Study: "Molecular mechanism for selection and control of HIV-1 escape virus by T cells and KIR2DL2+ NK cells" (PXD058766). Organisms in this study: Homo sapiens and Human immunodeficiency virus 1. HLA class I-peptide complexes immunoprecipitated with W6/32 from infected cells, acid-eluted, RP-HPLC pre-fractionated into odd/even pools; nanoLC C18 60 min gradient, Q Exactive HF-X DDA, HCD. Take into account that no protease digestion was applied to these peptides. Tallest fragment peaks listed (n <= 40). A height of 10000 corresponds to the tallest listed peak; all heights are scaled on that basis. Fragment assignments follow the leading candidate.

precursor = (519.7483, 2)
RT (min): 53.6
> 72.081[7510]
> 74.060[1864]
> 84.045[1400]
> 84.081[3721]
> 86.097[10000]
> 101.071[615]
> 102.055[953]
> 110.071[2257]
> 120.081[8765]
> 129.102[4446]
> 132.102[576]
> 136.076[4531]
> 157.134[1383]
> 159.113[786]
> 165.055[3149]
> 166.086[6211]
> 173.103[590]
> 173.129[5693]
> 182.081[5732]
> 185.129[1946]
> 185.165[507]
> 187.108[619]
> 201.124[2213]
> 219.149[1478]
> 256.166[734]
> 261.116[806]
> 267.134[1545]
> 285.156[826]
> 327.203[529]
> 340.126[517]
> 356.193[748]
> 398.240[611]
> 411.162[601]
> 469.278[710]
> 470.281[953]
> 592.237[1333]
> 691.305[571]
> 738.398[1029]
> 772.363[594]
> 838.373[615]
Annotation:
166.086 → y1
267.134 → y2
691.305 → y6
838.373 → y7
201.124 → b2
772.363 → b7
173.129 → a2
74.060 → imm(T)
84.045 → imm(E-H2O)
86.097 → imm(L/I)
102.055 → imm(E)
110.071 → imm(H)
120.081 → imm(F)
Candidate: ISFHSAETF
Conf.: very high
Alternatives: none
Modifications: none; Precursor mass error: +0.2 ppm; Matched intensity: 48%; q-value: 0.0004; Protein match: Sister chromatid cohesion protein PDS5 homolog B (PDS5B, Q9NTI5); Precursor neutral mass: 1037.482 Da; Residues the ladder does not order: I1-S2, H4-E7